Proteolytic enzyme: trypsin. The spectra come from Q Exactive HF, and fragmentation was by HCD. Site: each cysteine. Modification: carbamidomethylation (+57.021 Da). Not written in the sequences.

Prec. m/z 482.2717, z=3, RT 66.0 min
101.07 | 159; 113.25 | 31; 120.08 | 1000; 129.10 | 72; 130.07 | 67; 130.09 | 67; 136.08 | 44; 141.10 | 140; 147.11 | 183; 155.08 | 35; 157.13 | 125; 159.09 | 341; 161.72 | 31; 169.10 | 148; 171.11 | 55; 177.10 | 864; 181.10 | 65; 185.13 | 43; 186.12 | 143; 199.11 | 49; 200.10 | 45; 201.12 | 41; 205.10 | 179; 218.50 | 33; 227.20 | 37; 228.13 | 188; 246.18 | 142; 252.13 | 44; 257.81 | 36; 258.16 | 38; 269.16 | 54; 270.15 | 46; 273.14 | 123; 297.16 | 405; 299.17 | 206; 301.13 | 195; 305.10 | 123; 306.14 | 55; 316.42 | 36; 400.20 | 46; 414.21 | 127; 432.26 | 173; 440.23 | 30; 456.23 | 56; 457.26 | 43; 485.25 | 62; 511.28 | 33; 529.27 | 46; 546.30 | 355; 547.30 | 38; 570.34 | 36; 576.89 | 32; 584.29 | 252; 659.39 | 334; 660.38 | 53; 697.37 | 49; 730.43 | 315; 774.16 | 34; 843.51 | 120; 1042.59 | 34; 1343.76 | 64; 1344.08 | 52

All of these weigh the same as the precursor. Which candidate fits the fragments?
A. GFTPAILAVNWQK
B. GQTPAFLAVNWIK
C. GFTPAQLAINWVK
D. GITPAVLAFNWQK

It's C: GFTPAQLAINWVK. The b and y ion matches total 5 for A, 4 for B, 10 for C and 2 for D.

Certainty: 0.99
Fragment ions: 147.11 -> y1 | 246.18 -> y2 | 432.26 -> y3 | 546.30 -> y4 | 659.39 -> y5 | 730.43 -> y6 | 843.51 -> y7 | 570.34 -> y10^2 | 205.10 -> b2 | 306.14 -> b3 | 129.10 -> y1-H2O | 130.09 -> y1-NH3 | 456.23 -> b5-H2O | 584.29 -> b6-H2O | 697.37 -> b7-H2O | 177.10 -> a2 | 141.10 -> internal PA-CO | 157.13 -> internal LA-CO | 169.10 -> internal PA | 171.11 -> internal TP-CO | 181.10 -> internal TP-H2O | 185.13 -> internal LA | 199.11 -> internal TP | 200.10 -> internal AQ | 228.13 -> internal IN | 252.13 -> internal TPA-H2O | 270.15 -> internal TPA | 273.14 -> internal NW-CO | 297.16 -> internal PAQ | 299.17 -> internal AIN | 301.13 -> internal NW | 400.20 -> internal NWV | 414.21 -> internal INW | 485.25 -> internal AINW | 101.07 -> immonium Q | 120.08 -> immonium F | 159.09 -> immonium W